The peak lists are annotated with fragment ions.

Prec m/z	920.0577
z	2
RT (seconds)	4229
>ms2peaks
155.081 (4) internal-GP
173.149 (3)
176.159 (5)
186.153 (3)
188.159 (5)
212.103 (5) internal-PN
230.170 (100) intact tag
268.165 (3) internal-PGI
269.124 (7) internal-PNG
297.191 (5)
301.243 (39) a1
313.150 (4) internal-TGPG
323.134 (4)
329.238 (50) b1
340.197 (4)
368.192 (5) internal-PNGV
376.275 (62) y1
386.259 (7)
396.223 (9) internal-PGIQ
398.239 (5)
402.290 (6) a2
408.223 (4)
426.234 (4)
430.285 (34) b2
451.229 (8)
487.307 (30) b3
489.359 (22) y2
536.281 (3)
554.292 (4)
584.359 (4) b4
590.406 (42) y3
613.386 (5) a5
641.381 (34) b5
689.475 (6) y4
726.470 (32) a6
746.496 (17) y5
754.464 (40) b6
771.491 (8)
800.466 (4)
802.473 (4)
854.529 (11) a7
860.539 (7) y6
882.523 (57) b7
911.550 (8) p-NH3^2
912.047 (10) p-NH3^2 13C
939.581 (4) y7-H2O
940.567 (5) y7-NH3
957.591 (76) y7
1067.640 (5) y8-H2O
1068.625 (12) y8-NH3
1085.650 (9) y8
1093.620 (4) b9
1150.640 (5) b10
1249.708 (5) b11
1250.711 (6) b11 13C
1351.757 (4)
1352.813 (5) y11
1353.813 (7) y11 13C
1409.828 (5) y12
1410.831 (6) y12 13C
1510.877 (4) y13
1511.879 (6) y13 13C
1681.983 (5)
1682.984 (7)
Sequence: (+229.16)-VTGPGIQPNGVTIK(+229.16)
ID confidence: 99%
Close rivals: none close
Mods: a TMT 6/10/11-plex tag on the N-terminus and a TMT 6/10/11-plex tag on K14
Calculated monoisotopic mass: 1838.1031 Da
Share of listed intensity explained: 89%
Bond coverage: 13 of 13
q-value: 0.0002
Precursor neutral mass: 1838.101 Da
Stretches of unproven order: none

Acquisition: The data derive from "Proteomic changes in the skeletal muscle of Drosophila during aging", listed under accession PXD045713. Species sampled: Drosophila melanogaster. The sample: run type: fraction series; strain: w1118; material: thorax (skeletal muscle), male; mixed conditions: age 1 week and 8 weeks; fraction: 1. The enzyme used for digestion was trypsin. Fragmentation: HCD; instrument: Orbitrap Fusion.